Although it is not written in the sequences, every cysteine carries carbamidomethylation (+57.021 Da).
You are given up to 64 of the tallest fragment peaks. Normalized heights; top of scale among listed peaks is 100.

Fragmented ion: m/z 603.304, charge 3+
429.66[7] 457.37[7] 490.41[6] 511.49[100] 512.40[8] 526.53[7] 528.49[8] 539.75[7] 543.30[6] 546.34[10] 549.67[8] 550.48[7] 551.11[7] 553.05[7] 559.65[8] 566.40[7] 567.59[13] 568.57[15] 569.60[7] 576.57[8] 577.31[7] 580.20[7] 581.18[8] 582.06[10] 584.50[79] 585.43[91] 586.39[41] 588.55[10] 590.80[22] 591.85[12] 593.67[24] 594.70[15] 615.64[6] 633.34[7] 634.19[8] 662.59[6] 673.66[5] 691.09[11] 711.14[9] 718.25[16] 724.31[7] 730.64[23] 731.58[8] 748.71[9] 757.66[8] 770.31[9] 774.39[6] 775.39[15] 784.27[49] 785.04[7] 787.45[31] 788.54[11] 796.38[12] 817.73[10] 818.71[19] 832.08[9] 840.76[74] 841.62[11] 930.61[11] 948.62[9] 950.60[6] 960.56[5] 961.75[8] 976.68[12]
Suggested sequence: KLADDEDYKDIQNLK (0.90)
Theoretical neutral mass: 1806.9000 Da
Matched intensity: 32%
Peaks accounted for:
511.49,y8(2+)
633.34,y10(2+)
691.09,y11(2+)
748.71,y12(2+)
784.27,y13(2+)
840.76,y14(2+)
543.30,b5
787.45,b7
950.60,b8
539.75,b9(2+)
718.25,b12(2+)
788.54,b7 M+1

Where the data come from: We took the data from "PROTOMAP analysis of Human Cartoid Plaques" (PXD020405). The sample under study is from Homo sapiens. Sample details: material: carotid atherosclerotic plaque tissue; clinical group: carotid atherosclerosis; method: SDS-PAGE in-gel tryptic digest, label-free LC-MS/MS; fraction: gel band 1. The enzyme used for digestion was trypsin. The peptide ions were fragmented by CID. Fragments were measured at unit resolution, so match them within 0.5 m/z.